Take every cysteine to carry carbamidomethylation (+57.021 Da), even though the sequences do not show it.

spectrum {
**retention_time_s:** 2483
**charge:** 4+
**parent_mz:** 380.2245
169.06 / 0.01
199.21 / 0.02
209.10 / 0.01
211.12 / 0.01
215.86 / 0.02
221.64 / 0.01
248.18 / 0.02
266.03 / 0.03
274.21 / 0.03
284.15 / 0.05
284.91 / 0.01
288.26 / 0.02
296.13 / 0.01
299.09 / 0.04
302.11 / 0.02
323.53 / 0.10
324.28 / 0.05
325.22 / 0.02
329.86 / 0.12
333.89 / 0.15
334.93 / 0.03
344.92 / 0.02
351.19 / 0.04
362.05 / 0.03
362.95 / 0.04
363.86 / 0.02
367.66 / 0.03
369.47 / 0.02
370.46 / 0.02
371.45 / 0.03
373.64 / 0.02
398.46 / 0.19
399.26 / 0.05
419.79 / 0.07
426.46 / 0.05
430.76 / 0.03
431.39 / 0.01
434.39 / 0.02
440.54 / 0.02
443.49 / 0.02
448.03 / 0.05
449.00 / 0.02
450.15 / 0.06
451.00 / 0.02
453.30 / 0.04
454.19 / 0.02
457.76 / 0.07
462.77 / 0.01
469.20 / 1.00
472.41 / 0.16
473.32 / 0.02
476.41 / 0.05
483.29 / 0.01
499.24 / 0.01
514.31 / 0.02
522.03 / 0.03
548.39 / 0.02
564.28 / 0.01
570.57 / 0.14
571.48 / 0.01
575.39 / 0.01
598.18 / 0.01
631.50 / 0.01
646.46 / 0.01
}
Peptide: LGAHPVGLDLDRVR (0.75); else LGAHPVGLDIDRVR (0.20)
The I/L forms fit the peaks equally well.
Assigned peaks (top candidate): {"y2": 274.21, "y5 2+": 329.86, "y8 2+": 472.41, "y9 2+": 522.03, "y10 2+": 570.57, "y13 3+": 469.20, "b5": 476.41, "b9 2+": 430.76}

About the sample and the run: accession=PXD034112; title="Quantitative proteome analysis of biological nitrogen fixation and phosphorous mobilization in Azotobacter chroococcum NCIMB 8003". Conditions of this sample: organism: Azotobacter chroococcum; strain: NCIMB 8003; material: cells. Proteolytic enzyme: trypsin. Peptides were fragmented with CID and the spectra were recorded on Orbitrap Fusion. Fragment m/z values are accurate only to about 0.5.